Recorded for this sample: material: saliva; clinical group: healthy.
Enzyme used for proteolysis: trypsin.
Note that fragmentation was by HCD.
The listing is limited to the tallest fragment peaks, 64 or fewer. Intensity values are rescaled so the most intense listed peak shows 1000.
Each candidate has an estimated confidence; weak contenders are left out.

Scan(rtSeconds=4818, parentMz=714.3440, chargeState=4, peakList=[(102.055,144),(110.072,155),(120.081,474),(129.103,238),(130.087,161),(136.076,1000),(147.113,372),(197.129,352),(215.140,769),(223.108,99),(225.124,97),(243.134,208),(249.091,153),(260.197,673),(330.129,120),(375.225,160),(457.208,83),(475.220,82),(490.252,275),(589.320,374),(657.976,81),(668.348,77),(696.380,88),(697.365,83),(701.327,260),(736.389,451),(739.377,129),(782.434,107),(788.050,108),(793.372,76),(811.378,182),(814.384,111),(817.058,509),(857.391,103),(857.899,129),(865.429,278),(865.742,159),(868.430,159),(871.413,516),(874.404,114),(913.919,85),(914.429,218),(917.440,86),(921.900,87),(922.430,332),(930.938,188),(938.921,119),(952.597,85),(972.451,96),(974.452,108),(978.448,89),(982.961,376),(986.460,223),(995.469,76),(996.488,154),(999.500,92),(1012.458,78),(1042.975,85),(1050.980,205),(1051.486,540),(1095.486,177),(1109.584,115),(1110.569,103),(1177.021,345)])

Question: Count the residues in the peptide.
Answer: The peptide has 23 residues.

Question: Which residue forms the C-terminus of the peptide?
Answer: K, lysine.

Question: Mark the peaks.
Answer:
| m/z | ion |
|---|---|
| 102.055 | a1 |
| 110.072 | imm H |
| 120.081 | imm F |
| 129.103 | y1-H2O |
| 130.087 | y1-NH3 |
| 136.076 | imm Y |
| 147.113 | y1 |
| 215.140 | a2 |
| 225.124 | b2-H2O |
| 243.134 | b2 |
| 260.197 | y2 |
| 330.129 | VDD internal |
| 375.225 | y3 |
| 475.220 | b4-H2O |
| 490.252 | y4 |
| 589.320 | y5 |
| 701.327 | y17^3+ |
| 736.389 | y6 |
| 788.050 | y19^3+ |
| 817.058 | y20^3+ |
| 865.429 | y7 |
| 871.413 | y21^3+ |
| 914.429 | y15^2+ |
| 922.430 | b15-H2O^2+ |
| 974.452 | y16-NH3^2+ |
| 982.961 | y16^2+ |
| 986.460 | b16-H2O^2+ |
| 995.469 | b16^2+ |
| 1042.975 | y17-NH3^2+ |
| 1050.980 | b17-H2O^2+ |
| 1051.486 | y17^2+ |

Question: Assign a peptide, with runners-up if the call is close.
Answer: ELYSFLHHQNRYGSEQEFVDDLK [secure]